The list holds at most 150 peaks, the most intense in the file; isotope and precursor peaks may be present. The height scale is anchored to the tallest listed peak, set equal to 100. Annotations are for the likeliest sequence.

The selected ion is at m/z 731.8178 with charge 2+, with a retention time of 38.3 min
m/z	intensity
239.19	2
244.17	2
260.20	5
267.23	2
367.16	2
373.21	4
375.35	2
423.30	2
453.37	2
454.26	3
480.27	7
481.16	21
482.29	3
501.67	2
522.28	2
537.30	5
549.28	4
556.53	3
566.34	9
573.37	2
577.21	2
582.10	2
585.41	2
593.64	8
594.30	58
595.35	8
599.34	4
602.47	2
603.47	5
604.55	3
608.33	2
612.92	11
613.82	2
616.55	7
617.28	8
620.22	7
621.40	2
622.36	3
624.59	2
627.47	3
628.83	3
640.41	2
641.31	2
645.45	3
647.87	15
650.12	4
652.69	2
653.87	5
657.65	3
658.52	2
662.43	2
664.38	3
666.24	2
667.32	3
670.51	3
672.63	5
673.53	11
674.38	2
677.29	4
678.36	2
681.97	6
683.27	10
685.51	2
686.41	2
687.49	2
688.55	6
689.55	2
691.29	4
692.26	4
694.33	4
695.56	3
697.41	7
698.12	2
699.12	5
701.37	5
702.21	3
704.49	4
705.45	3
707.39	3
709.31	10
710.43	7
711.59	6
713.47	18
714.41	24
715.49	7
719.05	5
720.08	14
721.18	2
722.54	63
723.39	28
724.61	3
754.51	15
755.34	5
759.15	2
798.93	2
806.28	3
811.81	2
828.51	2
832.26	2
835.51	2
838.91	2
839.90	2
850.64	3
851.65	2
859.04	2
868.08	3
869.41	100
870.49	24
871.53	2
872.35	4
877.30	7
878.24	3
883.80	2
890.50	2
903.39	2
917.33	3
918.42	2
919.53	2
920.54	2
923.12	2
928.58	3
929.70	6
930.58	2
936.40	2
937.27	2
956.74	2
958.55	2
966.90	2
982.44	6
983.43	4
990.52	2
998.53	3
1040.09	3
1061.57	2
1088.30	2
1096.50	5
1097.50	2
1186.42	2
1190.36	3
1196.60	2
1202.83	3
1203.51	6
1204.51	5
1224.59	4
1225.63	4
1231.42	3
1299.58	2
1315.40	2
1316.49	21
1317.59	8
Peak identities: 367.16 [y3], 480.27 [y4], 594.30 [y5], 595.35 [y5 M+1], 869.41 [y7], 870.49 [y7 M+1], 1096.50 [b8], 1097.50 [b8 M+1], 1299.58 [b10-NH3], 1316.49 [b10], 1317.59 [b10 M+1]
Call: C[+57.0215]C[+57.0215]LC[+57.0215]FQNIYGK - 0.75 or C[+57.0215]C[+57.0215]C[+57.0215]LFQNIYGK - 0.15
Two adjacent residues could be the other way round.
Neutral mass: 1461.621 Da

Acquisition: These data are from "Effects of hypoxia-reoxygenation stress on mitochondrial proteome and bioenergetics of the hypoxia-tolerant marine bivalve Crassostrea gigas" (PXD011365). The sample material stems from Magallana gigas. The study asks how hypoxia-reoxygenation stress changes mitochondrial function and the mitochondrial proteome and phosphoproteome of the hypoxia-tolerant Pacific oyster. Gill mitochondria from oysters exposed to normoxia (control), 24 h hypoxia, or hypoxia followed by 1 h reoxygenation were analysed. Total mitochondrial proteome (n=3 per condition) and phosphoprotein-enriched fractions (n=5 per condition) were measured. Sample conditions: material: gill mitochondria; extract: phosphoprotein-enriched mitochondrial proteins. Proteins were cut into peptides with trypsin. Precursor fragmentation: CID. Expect fragment mass errors of up to 0.5 m/z.